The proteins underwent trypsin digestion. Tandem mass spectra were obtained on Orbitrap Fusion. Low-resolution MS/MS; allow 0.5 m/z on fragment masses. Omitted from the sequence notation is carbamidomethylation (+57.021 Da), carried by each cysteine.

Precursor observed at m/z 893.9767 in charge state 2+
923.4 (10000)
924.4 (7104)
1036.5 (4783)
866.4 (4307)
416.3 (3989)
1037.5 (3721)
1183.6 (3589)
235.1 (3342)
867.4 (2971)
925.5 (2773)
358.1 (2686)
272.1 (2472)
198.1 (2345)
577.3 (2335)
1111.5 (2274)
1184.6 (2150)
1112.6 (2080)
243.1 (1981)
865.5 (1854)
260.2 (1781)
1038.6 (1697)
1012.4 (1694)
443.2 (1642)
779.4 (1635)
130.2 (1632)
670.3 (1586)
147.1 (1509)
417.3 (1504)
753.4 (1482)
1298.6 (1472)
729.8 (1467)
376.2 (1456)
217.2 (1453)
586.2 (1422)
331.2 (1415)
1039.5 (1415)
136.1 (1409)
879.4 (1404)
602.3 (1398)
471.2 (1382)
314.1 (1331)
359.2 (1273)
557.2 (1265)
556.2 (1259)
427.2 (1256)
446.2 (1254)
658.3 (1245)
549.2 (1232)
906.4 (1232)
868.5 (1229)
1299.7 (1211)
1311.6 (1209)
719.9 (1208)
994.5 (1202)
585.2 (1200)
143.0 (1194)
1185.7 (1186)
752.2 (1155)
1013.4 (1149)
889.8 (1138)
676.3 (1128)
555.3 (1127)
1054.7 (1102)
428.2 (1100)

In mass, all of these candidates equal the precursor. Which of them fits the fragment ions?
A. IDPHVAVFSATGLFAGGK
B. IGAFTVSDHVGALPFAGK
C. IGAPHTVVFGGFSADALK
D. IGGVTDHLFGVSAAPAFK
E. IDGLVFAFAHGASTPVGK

Answer: C

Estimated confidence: confident
Annotated peaks: 147.1 (y_1), 260.2 (y_2), 331.2 (y_3), 446.2 (y_4), 865.5 (y_9), 1012.4 (y_10), 1111.5 (y_11), 556.2 (y_11(2+)), 1311.6 (y_13), 577.3 (b_6), 676.3 (b_7), 1036.5 (b_11), 1183.6 (b_12), 658.3 (b_7-H2O), 143.0 (a_2), 1013.4 (y_10 M+1), 1037.5 (b_11 M+1), 1184.6 (b_12 M+1)